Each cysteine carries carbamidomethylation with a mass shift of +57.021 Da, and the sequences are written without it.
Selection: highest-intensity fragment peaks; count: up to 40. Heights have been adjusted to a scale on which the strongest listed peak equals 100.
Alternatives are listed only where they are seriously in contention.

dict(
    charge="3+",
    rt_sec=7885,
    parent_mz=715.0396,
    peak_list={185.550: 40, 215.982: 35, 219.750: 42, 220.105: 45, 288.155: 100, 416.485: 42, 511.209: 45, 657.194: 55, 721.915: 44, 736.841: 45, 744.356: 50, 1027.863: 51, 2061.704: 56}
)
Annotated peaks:
y3: 288.155
b7: 744.356
Proposed sequence: TTNRDGVLVDEFGLPQIPAT (60%); anything else (40%)
Observed mass: 2142.097 Da

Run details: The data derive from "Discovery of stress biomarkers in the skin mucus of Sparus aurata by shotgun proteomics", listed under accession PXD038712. Sampled organism(s): Sparus aurata. Skin mucus diluted, solubilised with DTT/EDTA buffer, cleaned up with a 2D clean-up kit, SP3 preparation, trypsin/LysC digestion; nanoLC C18 (50 cm) on Q Exactive, positive DDA top-10 HCD. Recorded for this sample: material: skin mucus; treatment: hypoxia. Digest: trypsin. The peptides were measured on Q Exactive.